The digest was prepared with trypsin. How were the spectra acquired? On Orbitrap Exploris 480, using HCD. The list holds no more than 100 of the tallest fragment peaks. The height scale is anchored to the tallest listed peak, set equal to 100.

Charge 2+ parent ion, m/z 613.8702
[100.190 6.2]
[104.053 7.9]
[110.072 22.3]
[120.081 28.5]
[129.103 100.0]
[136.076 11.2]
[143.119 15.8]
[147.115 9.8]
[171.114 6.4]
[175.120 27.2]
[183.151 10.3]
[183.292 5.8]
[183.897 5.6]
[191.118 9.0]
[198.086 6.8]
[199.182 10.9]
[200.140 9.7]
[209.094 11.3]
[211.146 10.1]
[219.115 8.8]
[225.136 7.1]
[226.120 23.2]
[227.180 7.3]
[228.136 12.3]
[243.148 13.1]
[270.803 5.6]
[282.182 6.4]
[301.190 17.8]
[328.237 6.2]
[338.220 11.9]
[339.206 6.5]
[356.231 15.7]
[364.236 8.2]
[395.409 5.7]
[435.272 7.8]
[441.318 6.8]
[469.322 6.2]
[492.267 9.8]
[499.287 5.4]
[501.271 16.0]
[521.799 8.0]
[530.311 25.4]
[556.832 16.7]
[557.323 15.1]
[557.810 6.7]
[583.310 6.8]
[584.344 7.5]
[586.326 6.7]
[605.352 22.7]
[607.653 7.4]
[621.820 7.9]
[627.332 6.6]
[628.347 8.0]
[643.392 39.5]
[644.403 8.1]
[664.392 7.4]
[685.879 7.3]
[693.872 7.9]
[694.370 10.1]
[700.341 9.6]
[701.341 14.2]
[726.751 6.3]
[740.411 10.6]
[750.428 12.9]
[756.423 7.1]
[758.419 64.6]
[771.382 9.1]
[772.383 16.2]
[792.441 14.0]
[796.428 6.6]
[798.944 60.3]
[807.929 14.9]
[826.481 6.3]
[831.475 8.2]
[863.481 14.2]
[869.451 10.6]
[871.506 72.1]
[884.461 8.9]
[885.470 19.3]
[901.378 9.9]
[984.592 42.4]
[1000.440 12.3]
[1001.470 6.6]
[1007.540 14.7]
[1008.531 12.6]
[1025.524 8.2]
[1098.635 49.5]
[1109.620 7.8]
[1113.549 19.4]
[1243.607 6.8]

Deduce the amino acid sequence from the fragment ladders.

Converting the precursor at m/z 613.8702 (2+) to neutral mass gives 1225.726 Da.

Here is the y series, read from the C-terminus and starting from water plus a proton (19.018):
y1 175.120: +156.102 = R
y ion 530.311: +355.191 = a gap of unknown composition
y ion 643.392: +113.081 = L/I
y ion 758.419: +115.027 = D
y ion 871.506: +113.087 = L/I
y ion 984.592: +113.086 = L/I
y ion 1098.635: +114.043 = N
MH+ exceeds the last y ion by 128.10, corresponding to K

Beginning at a proton (1.007), read the b ions from the N-terminus:
b2 243.148: +242.141 = tentatively E + L/I, or K + N, order unknown
b3 356.231: +113.083 = L/I
b4 469.322: +113.091 = L/I
b5 584.344: +115.022 = D

What the steps support is KNLLDL[gap 355.191]R; they leave the rest open. Leu and Ile weigh the same, so both are written L.

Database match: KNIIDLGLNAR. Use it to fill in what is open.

355.191 = GLNA (calculated 355.186)
Whole peptide: calculated 1225.714 Da, measured 1225.726.

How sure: near certain, 99%
Identified fragments:
- y_1, 175.120
- b_2-H2O, 225.136
- b_2-NH3, 226.120
- b_2, 243.148
- a_3, 328.237
- b_3-H2O, 338.220
- b_3-NH3, 339.206
- b_3, 356.231
- a_4, 441.318
- b_4, 469.322
- y_5, 530.311
- b_5, 584.344
- parent-NH3(2+), 605.352
- y_6, 643.392
- y_7-H2O, 740.411
- y_7, 758.419
- y_8, 871.506
- y_9, 984.592
- y_10, 1098.635